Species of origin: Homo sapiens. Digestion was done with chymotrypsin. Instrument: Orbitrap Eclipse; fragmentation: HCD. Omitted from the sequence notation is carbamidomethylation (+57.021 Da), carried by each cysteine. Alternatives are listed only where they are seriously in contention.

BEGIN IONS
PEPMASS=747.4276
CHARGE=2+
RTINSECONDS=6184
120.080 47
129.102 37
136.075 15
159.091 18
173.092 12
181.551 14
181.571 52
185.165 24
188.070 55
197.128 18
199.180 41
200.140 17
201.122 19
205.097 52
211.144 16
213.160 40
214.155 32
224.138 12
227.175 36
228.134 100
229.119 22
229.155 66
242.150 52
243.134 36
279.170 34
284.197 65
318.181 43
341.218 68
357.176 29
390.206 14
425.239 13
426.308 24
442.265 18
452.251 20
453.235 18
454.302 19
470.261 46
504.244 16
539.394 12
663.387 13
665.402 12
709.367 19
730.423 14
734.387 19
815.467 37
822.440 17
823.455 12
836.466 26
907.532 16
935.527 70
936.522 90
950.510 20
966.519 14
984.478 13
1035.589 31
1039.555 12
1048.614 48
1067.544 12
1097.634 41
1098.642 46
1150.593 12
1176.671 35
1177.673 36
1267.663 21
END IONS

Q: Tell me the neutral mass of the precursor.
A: Mass (neutral) 1492.841 Da, computed as (m/z − 1.00728) × 2.

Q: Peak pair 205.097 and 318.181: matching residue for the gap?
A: That is a gap of 113.084, so it matches leucine or isoleucine (L/I) (residue mass 113.084).

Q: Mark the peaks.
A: b9 = 935.53, VIQ internal = 341.22, y1 = 205.10, b10 = 1048.61, y2 = 318.18, a2 = 199.18, b11 13C = 1177.67, b2 = 227.18, b11 = 1176.67, b8 = 836.47, y11 = 1267.66, VIQL internal = 454.30, immonium W = 159.09, a9 = 907.53, y8 = 966.52, b6 = 665.40

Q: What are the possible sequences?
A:
#1 ILTSLHNGVIQLW (99%)

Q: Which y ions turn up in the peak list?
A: y1, y2, y8 and y11.

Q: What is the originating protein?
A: Coatomer subunit alpha (COPA, P53621), residues 24 to 36.

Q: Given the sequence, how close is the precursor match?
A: m/z (calc) = 747.4274; error = +0.3 ppm.